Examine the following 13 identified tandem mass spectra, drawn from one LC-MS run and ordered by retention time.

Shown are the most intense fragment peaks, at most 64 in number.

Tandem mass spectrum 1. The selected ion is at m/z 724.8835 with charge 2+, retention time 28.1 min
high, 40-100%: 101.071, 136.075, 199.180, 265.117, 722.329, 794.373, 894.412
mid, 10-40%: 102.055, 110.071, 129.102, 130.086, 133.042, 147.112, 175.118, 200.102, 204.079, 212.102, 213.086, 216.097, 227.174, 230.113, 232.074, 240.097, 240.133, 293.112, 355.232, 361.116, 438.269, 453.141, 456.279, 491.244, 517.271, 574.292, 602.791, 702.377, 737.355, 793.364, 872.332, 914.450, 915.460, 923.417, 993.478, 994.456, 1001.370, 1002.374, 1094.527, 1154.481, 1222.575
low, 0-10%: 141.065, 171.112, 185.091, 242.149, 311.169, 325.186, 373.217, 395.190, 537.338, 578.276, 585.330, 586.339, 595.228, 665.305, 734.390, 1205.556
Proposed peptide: LIQTVTAGSSSQEK
Reliability: 0.99
Share of listed intensity explained: 47%
Fragment assignments:
ion	m/z
Q immonium	101.071
E immonium	102.055
y1-H2O	129.102
y1-NH3	130.086
y1	147.112
a2	199.180
int. TAG-H2O	212.102
int. AGS	216.097
b2	227.174
int. TAG	230.113
b3	355.232
b4-H2O	438.269
b4	456.279
y4	491.244
b5-H2O	537.338
y5	578.276
y12-H2O++	602.791
y6	665.305
y7	722.329
y8	793.364
y9	894.412
y10	993.478
y11	1094.527
y12-NH3	1205.556
y12	1222.575
Likely co-fragmented peptide: YEC(+57.02)AEGYGGSPTR [z=2] - y1 175.118, b2 293.112, y3 373.217, b3 453.141, y5 517.271, y6 574.292, y7 737.355, y8 794.373, y9 923.417, y10 994.456, y11 1154.481

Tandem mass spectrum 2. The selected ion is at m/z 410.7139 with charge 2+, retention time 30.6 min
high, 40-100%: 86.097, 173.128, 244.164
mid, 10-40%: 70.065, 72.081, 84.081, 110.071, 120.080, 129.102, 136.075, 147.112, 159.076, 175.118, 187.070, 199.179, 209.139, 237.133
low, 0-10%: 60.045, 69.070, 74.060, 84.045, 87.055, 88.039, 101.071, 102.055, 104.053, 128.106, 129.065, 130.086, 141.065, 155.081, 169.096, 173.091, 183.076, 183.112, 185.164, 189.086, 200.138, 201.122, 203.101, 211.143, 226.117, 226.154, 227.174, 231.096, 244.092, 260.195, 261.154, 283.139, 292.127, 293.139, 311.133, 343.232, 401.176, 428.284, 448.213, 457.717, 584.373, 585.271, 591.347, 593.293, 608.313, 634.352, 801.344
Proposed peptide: DAGAYVPK
Reliability: 0.99
Share of listed intensity explained: 37%
Fragment assignments:
ion	m/z
P immonium	70.065
V immonium	72.081
K-NH3 immonium	84.081
a1	88.039
y1-H2O	129.102
y1-NH3	130.086
Y immonium	136.075
y1	147.112
a2	159.076
b2	187.070
y2-H2O	226.154
b3	244.092
y2	244.164
int. GAY	292.127
y3	343.232
y6	634.352

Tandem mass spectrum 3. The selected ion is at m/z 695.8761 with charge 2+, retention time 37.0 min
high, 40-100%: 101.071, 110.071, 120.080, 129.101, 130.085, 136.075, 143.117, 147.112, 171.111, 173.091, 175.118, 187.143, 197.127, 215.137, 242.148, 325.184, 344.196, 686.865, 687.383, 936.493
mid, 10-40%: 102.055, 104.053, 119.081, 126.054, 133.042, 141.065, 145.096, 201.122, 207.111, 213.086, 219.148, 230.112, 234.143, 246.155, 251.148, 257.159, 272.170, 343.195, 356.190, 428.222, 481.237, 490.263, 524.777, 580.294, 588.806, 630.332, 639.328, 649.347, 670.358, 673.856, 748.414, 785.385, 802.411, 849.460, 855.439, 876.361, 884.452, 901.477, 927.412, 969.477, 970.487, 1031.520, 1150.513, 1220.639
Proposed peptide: LTQFVDTTGRPR
Reliability: 0.99
Share of listed intensity explained: 41%
Fragment assignments:
ion	m/z
Q immonium	101.071
F immonium	120.080
y1	175.118
a2	187.143
b2-H2O	197.127
b2	215.137
y2	272.170
b3-H2O	325.184
b3	343.195
y6++	344.196
b4	490.263
y9++	524.777
y10-NH3++	580.294
y10++	588.806
y11++	639.328
y6-NH3	670.358
parent-H2O++	686.865
y6	687.383
y7-NH3	785.385
y7	802.411
y8-NH3	884.452
y8	901.477
y9-NH3	1031.520

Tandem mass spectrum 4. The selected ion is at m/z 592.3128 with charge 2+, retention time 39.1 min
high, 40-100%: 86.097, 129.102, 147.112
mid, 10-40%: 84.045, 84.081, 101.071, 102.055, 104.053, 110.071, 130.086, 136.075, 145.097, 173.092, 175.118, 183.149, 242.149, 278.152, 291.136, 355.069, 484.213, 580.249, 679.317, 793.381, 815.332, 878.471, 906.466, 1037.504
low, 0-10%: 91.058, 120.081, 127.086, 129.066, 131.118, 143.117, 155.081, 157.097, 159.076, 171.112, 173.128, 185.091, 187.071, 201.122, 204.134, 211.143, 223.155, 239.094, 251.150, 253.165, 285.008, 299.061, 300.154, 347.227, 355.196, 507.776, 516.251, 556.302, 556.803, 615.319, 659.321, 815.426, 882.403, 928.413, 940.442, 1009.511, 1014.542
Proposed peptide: LRSEYSGLMK
Reliability: 0.90
Share of listed intensity explained: 52%
Fragment assignments:
ion	m/z
E-H2O immonium	84.045
K-NH3 immonium	84.081
L/I immonium	86.097
E immonium	102.055
M immonium	104.053
y1-H2O	129.102
y1-NH3	130.086
Y immonium	136.075
y1	147.112
b2-NH3	253.165
y2	278.152
b7	793.381
a8	878.471
b8	906.466
a9	1009.511
b9	1037.504

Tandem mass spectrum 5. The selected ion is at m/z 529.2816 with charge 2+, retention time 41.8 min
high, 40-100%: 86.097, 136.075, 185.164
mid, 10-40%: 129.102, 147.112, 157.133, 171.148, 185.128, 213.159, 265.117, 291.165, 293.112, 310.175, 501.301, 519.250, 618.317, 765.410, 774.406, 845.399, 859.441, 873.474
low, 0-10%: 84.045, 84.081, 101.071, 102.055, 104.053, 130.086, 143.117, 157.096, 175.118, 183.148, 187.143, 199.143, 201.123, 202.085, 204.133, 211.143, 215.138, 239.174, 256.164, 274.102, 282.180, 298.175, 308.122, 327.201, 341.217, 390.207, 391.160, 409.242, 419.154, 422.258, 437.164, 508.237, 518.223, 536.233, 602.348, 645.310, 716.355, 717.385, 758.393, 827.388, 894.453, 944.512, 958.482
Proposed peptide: VIEGSYVYK
Reliability: 0.99
Share of listed intensity explained: 48%
Fragment assignments:
ion	m/z
E-H2O immonium	84.045
K-NH3 immonium	84.081
L/I immonium	86.097
E immonium	102.055
y1-H2O	129.102
y1-NH3	130.086
Y immonium	136.075
y1	147.112
a2	185.164
b2	213.159
int. EGS	274.102
int. GSY	308.122
y2	310.175
y3	409.242
int. EGSY	437.164
y6	716.355
y7-H2O	827.388
y7	845.399
y8	958.482
Likely co-fragmented peptide: LAVGVVEQSR [z=2] - y1 175.118, b2 185.128, b4 341.217, y3 390.207, y4 519.250, y5 618.317, y6 717.385, y7 774.406, y8 873.474, y9 944.512

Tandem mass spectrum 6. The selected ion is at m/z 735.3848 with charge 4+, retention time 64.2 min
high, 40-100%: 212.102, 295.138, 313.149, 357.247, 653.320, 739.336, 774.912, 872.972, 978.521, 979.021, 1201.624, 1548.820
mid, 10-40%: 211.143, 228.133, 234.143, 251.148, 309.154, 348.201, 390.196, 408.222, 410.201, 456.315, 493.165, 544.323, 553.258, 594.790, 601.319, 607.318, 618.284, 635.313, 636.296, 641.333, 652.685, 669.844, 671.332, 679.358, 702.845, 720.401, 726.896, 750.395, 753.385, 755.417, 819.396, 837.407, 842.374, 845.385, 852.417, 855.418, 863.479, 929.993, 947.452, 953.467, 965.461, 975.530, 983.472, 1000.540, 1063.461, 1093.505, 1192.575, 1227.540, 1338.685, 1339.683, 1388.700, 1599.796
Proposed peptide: ETKPSQPSQPNPVPLHPETSTTEVPIK
Reliability: 0.90
Share of listed intensity explained: 66%
Fragment assignments:
ion	m/z
int. PL	211.143
int. PN	212.102
int. LH	251.148
int. PSQ-H2O	295.138
int. PNP	309.154
int. PSQ	313.149
int. PLH	348.201
y3	357.247
int. PNPV	408.222
int. PSQP	410.201
y4	456.315
int. PVPLH	544.323
y11++	601.319
y18+++	652.685
b6-H2O	653.320
y12++	669.844
b6	671.332
y14++	774.912
b8-H2O	837.407
b8	855.418
y16++	872.972
y17++	929.993
b9-H2O	965.461
y9	975.530
y18++	978.521
y18++ iso1	979.021
b9	983.472
y11	1201.624
y12	1338.685
y12 iso1	1339.683
y14	1548.820

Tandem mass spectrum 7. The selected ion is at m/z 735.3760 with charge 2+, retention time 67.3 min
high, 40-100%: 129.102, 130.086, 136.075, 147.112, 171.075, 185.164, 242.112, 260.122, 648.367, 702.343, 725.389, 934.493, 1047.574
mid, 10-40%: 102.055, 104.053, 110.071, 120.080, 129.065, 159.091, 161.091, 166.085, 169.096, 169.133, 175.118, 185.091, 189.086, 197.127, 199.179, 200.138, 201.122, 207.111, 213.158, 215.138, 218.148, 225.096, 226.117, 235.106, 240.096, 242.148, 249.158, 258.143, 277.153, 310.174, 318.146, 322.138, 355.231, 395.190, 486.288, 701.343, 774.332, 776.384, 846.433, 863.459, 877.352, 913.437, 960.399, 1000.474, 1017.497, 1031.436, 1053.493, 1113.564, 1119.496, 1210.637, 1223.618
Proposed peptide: VM(+15.99)AAENIPENPLR
Reliability: 0.90
Share of listed intensity explained: 13%
Fragment assignments:
ion	m/z
E immonium	102.055
M immonium	104.053
y1	175.118
b3	318.146
y6	725.389
y8-H2O	934.493
y11	1223.618

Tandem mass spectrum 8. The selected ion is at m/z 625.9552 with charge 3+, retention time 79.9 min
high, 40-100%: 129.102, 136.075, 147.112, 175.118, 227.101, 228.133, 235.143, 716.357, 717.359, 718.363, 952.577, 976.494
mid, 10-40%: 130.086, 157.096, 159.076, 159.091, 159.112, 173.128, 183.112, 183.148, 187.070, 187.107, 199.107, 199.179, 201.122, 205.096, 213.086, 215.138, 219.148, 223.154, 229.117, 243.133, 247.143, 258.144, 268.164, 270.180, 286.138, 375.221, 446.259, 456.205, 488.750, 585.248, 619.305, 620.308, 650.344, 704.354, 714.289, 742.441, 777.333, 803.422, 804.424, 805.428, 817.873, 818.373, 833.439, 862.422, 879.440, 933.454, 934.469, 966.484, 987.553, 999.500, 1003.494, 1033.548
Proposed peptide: DAPETQEEPEEFVVEK
Reliability: 0.90
Share of listed intensity explained: 21%
Fragment assignments:
ion	m/z
y1-H2O	129.102
y1-NH3	130.086
y1	147.112
a2	159.076
b2	187.070
y2-H2O	258.144
y3	375.221
y8++	488.750
y7-NH3	862.422
y7	879.440
y8	976.494

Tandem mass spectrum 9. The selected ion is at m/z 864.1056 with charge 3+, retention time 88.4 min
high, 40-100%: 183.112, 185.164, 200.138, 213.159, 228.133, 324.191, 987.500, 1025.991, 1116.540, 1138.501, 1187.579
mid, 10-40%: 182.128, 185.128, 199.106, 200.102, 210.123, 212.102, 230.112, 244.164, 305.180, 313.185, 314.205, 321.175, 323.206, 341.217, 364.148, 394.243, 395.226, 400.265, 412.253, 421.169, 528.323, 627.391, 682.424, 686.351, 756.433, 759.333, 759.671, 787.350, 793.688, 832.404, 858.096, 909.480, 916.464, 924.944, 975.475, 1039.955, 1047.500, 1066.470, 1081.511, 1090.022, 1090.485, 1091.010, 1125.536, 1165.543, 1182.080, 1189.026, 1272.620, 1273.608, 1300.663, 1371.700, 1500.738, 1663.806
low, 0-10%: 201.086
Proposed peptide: QVLAQTTGQYEALAEAC(+57.02)EVQRPK
Reliability: 0.99
Share of listed intensity explained: 78%
Fragment assignments:
ion	m/z
int. LA	185.128
int. VL-CO	185.164
int. AQ	200.102
a2	200.138
int. EA	201.086
b2-H2O	210.123
int. QT-H2O	212.102
int. VL	213.159
b2	228.133
int. QT	230.112
y2	244.164
int. LAQ	313.185
b3-H2O	323.206
b3-NH3	324.191
b3	341.217
int. YEA	364.148
b4-H2O	394.243
b4-NH3	395.226
y3	400.265
b4	412.253
int. QYE	421.169
y4	528.323
y5	627.391
y12++	686.351
y6	756.433
y14++	832.404
parent-H2O+++	858.096
b9-H2O	909.480
y7	916.464
y16++	924.944
y17++	975.475
y8	987.500
y18++	1025.991
y19-NH3++	1081.511
y19++	1090.022
y9	1116.540
y20++	1125.536
b21-NH3++	1165.543
y21++	1182.080
y10	1187.579
b12-H2O	1272.620
b12-NH3	1273.608
y11	1300.663
y12	1371.700
y13	1500.738
y14	1663.806

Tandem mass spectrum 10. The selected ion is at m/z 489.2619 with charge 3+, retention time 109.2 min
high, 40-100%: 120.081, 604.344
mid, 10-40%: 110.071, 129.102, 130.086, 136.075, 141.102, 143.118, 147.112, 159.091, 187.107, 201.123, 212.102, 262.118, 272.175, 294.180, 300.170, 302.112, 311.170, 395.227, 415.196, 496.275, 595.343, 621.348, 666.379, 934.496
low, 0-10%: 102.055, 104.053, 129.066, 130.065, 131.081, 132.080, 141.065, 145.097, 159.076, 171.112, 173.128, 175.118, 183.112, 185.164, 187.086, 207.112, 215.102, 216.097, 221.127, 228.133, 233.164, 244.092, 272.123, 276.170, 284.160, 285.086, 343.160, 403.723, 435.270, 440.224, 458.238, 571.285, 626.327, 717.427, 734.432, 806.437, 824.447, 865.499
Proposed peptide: LWDVGAGTAVTTFK
Reliability: 0.99
Share of listed intensity explained: 63%
Fragment assignments:
ion	m/z
F immonium	120.081
int. GA	129.066
y1-H2O	129.102
y1-NH3	130.086
int. GT-CO	131.081
int. GT-H2O	141.065
int. AV-CO	143.118
y1	147.112
int. GT	159.076
W immonium	159.091
int. AV	171.112
int. VT-CO	173.128
int. VT-H2O	183.112
int. DV-CO	187.107
int. VT	201.123
int. DV	215.102
int. VGA	228.133
int. DVG	272.123
a2	272.175
y2-H2O	276.170
y2	294.180
b2	300.170
int. WD	302.112
int. DVGA	343.160
y3	395.227
y8-H2O++	403.723
b3	415.196
y4	496.275
b5	571.285
y5	595.343
y6	666.379
y8-H2O	806.437
y8	824.447
y10-H2O	934.496

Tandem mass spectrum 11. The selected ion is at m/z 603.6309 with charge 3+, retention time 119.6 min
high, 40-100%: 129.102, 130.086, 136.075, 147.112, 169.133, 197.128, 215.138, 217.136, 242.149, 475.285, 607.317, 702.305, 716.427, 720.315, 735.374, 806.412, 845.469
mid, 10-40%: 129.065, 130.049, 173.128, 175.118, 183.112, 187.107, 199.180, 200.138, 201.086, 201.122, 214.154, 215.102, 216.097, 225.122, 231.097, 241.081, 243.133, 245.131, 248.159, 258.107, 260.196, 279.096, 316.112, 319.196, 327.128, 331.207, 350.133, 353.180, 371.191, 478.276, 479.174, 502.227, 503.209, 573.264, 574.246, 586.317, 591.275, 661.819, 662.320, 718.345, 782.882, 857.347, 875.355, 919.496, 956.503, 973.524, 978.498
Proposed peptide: IMLESQEFDHFLATK
Reliability: 0.90
Share of listed intensity explained: 21%
Fragment assignments:
ion	m/z
y1-H2O	129.102
y1-NH3	130.086
y1	147.112
a2	217.136
b2	245.131
y2	248.159
y3	319.196
y11++	661.819
y11++ iso1	662.320
y13++	782.882
y8	978.498
Likely co-fragmented peptide: QIYDAEIQELQSQIK [z=3] - b2 242.149, y2 260.196, y4 475.285, b5 591.275, y6 716.427, b6 720.315, y7 845.469, y8 973.524

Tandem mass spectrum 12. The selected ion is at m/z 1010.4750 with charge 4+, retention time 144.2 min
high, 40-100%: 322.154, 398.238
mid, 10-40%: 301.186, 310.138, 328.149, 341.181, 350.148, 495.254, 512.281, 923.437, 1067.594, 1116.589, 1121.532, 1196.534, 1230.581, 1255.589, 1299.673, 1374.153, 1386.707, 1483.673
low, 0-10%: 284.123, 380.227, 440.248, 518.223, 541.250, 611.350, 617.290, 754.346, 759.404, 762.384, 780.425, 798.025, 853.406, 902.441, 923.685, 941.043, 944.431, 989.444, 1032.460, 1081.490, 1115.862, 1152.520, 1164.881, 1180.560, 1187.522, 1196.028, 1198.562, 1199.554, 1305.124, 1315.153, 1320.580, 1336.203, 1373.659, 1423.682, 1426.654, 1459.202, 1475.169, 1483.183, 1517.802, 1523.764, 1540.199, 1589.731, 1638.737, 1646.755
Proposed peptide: YWPTEPGEYAVHVLC(+57.02)NNEDIQHSPFMAEIVNPPGK
Reliability: 0.90
Share of listed intensity explained: 59%
Fragment assignments:
ion	m/z
int. EPG	284.123
y3	301.186
int. PTE-H2O	310.138
a2	322.154
int. PTE	328.149
b2	350.148
y4-H2O	380.227
y4	398.238
y5-NH3	495.254
y5	512.281
int. PGEYA	518.223
y6	611.350
int. PGEYAV	617.290
y14++	762.384
y30+++	1121.532
y33+++	1230.581
y22++	1255.589
y12	1299.673
y23++	1305.124
y24++	1373.659
y24++ iso1	1374.153
y13	1386.707
y14	1523.764

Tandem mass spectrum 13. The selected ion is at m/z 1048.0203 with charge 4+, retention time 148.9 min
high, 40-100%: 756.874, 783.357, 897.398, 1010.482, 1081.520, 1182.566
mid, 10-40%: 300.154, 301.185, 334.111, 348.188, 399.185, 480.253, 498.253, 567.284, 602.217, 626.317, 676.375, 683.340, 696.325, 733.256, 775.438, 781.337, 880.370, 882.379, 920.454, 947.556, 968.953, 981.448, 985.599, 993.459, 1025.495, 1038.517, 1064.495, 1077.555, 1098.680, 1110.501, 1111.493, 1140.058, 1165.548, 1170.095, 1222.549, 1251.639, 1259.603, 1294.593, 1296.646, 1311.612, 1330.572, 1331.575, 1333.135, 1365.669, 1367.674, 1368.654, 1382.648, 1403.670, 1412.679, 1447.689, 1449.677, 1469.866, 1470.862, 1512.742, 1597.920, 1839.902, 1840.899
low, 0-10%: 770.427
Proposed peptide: AALPSHVVTM(+15.99)LDNFPTNLHPMSQFSAAITALNSESSFAR
Reliability: 0.90
Share of listed intensity explained: 55%
Fragment assignments:
ion	m/z
y4	480.253
y5	567.284
b12++	626.317
b7	676.375
b13++	683.340
y6	696.325
b14++	756.874
b8	775.438
y7	783.357
y8-NH3	880.370
y8	897.398
y9-NH3	993.459
y9	1010.482
y10-NH3	1064.495
y10	1081.520
y11-NH3	1165.548
y11	1182.566
b12	1251.639
b23++	1259.603
b24++	1333.135
b13	1365.669
b26-NH3++	1403.670
y26++	1412.679
b27++	1447.689
b14	1512.742

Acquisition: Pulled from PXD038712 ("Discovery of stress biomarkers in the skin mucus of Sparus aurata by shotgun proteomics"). organism=Sparus aurata. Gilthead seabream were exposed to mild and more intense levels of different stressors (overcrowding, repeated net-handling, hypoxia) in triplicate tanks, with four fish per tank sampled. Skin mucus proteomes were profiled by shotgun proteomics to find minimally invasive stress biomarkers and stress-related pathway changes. Conditions of this sample: material: skin mucus; treatment: hypoxia. Digestion of the proteins employed trypsin. Instrument of acquisition: Q Exactive.